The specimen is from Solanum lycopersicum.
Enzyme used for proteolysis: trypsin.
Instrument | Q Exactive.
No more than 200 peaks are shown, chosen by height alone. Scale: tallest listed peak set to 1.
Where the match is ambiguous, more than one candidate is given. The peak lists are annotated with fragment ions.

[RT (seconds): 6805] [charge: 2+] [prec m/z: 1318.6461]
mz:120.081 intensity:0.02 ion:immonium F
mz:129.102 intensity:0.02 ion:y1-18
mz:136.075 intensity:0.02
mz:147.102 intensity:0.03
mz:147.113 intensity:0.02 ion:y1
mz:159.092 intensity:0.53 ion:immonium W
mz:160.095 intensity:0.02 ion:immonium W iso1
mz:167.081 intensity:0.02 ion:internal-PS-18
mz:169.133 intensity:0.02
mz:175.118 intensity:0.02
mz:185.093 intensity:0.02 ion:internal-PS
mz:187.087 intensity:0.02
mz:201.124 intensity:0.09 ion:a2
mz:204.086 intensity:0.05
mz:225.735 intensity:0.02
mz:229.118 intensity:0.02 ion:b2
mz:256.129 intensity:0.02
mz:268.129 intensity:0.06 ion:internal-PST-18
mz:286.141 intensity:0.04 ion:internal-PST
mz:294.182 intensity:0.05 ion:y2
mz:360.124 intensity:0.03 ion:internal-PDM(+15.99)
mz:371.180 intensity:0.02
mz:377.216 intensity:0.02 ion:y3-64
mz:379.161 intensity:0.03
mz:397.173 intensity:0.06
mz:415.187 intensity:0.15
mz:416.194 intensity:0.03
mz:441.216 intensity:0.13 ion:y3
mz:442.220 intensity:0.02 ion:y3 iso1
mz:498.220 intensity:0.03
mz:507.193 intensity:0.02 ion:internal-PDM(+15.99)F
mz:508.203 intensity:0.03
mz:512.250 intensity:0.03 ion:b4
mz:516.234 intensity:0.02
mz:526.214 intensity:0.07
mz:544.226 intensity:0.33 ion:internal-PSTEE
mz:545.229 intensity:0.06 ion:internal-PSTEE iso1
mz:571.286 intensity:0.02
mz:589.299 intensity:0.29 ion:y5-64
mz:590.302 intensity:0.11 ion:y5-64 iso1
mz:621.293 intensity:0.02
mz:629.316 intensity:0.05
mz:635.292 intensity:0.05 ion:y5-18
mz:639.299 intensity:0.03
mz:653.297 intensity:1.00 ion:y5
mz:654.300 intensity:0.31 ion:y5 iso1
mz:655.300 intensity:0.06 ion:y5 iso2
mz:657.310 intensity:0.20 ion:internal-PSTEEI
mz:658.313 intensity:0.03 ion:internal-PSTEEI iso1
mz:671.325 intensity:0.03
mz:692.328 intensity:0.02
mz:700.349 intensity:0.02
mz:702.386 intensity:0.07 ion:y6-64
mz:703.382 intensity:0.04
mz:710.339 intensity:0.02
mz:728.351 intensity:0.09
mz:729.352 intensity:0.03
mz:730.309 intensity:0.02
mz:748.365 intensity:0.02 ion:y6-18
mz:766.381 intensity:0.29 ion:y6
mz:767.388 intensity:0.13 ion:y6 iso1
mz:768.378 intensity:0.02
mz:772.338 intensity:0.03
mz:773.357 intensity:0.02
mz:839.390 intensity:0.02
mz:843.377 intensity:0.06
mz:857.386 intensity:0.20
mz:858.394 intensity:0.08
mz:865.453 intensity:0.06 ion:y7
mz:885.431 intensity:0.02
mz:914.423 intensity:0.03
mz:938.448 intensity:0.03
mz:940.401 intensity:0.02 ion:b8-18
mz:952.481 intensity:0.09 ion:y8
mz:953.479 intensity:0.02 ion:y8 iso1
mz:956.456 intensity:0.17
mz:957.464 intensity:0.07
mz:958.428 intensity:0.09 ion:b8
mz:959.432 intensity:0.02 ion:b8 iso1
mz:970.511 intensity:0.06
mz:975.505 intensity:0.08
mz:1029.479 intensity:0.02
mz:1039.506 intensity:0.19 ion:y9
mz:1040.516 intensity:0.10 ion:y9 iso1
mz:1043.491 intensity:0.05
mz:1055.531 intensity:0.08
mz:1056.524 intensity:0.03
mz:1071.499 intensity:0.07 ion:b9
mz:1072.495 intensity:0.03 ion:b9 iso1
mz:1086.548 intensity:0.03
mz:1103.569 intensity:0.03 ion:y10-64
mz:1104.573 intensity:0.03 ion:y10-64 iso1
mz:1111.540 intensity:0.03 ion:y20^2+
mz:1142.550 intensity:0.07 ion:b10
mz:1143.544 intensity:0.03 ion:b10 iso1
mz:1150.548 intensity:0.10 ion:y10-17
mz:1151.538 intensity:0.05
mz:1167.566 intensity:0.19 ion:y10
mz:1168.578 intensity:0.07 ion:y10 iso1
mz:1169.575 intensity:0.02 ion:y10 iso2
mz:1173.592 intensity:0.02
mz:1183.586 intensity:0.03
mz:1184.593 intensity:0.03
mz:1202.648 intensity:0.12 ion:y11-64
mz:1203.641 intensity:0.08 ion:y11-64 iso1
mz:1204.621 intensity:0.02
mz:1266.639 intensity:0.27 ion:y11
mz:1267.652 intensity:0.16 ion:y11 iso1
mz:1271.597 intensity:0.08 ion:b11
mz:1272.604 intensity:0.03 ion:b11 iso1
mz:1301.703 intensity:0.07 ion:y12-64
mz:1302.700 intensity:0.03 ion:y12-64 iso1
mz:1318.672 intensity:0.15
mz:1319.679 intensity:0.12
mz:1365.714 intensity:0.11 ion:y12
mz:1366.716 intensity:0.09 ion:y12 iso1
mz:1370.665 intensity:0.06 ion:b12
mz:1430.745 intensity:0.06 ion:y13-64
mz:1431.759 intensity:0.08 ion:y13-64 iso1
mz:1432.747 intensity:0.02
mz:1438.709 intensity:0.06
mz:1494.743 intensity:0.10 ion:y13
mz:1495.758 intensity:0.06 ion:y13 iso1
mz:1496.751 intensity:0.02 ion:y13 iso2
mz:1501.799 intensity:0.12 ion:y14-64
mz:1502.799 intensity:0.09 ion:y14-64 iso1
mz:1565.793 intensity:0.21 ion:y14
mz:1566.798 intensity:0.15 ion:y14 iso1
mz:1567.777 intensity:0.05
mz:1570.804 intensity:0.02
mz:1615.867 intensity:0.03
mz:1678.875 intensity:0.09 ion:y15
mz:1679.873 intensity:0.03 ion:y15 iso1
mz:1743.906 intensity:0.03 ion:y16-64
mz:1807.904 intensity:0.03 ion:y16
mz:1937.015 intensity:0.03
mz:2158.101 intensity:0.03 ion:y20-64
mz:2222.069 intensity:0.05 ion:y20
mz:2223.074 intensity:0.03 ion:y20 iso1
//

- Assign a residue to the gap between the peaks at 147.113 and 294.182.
  A difference of 147.069 is observed; it matches phenylalanine (F), residue mass 147.068.

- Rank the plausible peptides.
  DIWPSTEEIAEVVQSSVLPDM(+15.99)FK
Reliability: 99%

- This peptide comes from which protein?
  Aconitate hydratase (LOC101254008, A0A3Q7HBK4), residues 689 to 711 (other genes whose proteins hold it: 1).